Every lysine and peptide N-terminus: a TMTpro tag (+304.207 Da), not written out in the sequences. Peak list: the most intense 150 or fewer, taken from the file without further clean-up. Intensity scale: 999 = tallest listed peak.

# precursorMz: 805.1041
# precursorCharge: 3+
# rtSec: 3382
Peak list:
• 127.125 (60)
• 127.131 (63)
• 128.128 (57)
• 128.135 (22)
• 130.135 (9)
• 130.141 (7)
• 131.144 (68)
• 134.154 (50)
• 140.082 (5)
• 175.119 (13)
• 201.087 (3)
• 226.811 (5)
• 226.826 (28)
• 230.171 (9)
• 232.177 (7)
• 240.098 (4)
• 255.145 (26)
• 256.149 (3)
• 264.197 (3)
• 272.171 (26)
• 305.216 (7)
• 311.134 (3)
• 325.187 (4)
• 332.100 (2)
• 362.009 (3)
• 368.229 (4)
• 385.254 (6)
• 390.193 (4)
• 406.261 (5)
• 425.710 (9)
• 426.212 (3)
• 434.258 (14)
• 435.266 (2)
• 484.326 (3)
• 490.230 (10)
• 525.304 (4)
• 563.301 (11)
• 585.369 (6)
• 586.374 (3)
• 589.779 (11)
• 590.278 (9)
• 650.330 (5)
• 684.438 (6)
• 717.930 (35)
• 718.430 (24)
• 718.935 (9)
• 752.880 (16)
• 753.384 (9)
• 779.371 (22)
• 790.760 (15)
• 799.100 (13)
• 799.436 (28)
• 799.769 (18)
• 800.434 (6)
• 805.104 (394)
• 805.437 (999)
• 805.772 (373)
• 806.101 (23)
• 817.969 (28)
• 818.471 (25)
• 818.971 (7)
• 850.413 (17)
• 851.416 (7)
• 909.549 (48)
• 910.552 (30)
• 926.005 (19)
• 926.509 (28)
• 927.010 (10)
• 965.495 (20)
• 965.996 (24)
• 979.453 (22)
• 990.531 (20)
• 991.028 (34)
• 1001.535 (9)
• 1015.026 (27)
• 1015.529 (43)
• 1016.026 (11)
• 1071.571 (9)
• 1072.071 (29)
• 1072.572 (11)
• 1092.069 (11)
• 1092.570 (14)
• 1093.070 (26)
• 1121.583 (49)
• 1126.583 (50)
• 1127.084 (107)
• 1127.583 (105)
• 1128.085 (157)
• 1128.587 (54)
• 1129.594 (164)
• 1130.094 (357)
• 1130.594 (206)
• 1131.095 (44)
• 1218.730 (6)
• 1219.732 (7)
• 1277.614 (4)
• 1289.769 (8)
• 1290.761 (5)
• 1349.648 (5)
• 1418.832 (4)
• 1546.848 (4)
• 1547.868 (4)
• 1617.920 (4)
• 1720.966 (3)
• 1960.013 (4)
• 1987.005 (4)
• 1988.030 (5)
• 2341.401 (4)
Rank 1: EESEAEQAVARPQVTVIPR (confidence 99%)
Modified residues: only the fixed ones
Molecular formula: C97[13C]7H174N28[15N]2O35
Precursor error: -1.2 ppm
Matched intensity: 65%
Bonds covered: 14 of 18
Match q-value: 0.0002
Precursor neutral mass: 2412.290 Da
Assigned peaks:
175.119,y1
272.171,y2
385.254,y3
484.326,y4
585.369,y5
684.438,y6
909.549,y8
717.930,y13 2+
817.969,y15 2+
926.005,y17 2+
990.531,y18 2+
434.258,b1
563.301,b2
650.330,b3
779.371,b4
850.413,b5
979.453,b6
1277.614,b9
752.880,b11 2+
965.495,b15 2+
1015.026,b16 2+
1071.571,b17 2+
255.145,y2-NH3
368.229,y3-NH3
1218.730,y11-NH3
1289.769,y12-NH3
1617.920,y15-NH3
406.261,a1
799.100,precursor-H2O 3+
799.436,precursor-NH3 3+
805.104,precursor 3+
325.187,int. PQV
525.304,int. PQVTV
305.216,tag ion
127.125,reporter
127.131,reporter
128.128,reporter
128.135,reporter
130.135,reporter
130.141,reporter
131.144,reporter
134.154,reporter
256.149,y2-NH3 iso1
586.374,y5 iso1
718.430,y13 2+ iso1
718.935,y13 2+ iso2
753.384,b11 2+ iso1
799.769,precursor-NH3 3+ iso1
805.437,precursor 3+ iso1
805.772,precursor 3+ iso2
806.101,precursor 3+ iso3
818.471,y15 2+ iso1
818.971,y15 2+ iso2
851.416,b5 iso1
910.552,y8 iso1
926.509,y17 2+ iso1
927.010,y17 2+ iso2
965.996,b15 2+ iso1
991.028,y18 2+ iso1
1015.529,b16 2+ iso1
1016.026,b16 2+ iso2
1219.732,y11-NH3 iso1

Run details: Protease: trypsin. Analysis was carried out on Orbitrap Fusion Lumos.